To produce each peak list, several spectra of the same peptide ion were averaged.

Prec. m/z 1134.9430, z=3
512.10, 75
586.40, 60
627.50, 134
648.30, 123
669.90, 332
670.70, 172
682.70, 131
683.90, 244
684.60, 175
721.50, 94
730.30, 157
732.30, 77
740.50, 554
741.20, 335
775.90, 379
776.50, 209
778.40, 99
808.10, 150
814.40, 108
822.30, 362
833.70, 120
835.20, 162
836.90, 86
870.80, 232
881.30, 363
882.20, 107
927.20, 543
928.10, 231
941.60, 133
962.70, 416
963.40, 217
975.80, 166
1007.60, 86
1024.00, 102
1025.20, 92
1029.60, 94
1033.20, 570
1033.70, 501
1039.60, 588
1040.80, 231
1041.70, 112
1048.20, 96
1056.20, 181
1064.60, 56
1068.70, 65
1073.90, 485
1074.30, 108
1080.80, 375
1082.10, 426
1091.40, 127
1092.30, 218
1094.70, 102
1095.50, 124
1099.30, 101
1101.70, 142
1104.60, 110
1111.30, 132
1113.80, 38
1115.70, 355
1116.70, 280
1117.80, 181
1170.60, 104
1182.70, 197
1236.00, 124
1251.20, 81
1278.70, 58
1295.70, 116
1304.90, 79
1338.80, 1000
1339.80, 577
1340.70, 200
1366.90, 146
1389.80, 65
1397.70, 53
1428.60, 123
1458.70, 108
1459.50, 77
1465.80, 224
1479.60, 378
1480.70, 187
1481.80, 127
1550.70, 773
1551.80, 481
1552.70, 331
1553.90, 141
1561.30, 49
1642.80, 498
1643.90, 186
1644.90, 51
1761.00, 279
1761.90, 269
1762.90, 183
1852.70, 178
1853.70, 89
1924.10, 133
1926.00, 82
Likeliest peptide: LAPEHNQIVNHLIYPIPDPAMPFLGVHLTR, probability 99%
Modifications: none
Molecular formula: C158H244N42O40S
Calculated mass: 3401.8071 Da
Explained intensity: 55%
Bond coverage: 16 of 29
From protein: L-2-hydroxyglutarate dehydrogenase (lhgD, P37339)
Protein positions: 229-258
Organism: Escherichia coli
Residues the ladder does not order: L1-A2, E4-H5, N6-H11, P22-F23, L24-G25, V26-R30
Peak assignments:
ion	m/z
b11^2	627.50
y12^2	669.90
b12^2	683.90
b19^3	721.50
b13^2	740.50
y14^2	775.90
y7-17	778.40
b14^2	822.30
b15^2	870.80
y16^2	881.30
b16^2	927.20
y17^2	962.70
b17^2	975.80
b18-18^2	1024.00
b18^2	1033.20
y9	1039.60
y28^3	1073.90
y10	1170.60
b21^2	1182.70
b23-18^2	1295.70
b23^2	1304.90
y12	1338.80
y12+i	1339.80
b12	1366.90
b25^2	1389.80
y25^2	1428.60
b13	1479.60
b13+i	1480.70
y14	1550.70
y14+i	1551.80
y27^2	1561.30
b14	1642.80
b14+i	1643.90
y16	1761.00
y16+i	1761.90
y17	1924.10

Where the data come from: Sampled organism(s): Escherichia coli. Fragmentation technique: CID. Fragment masses are of low resolution, good to about 0.5 m/z.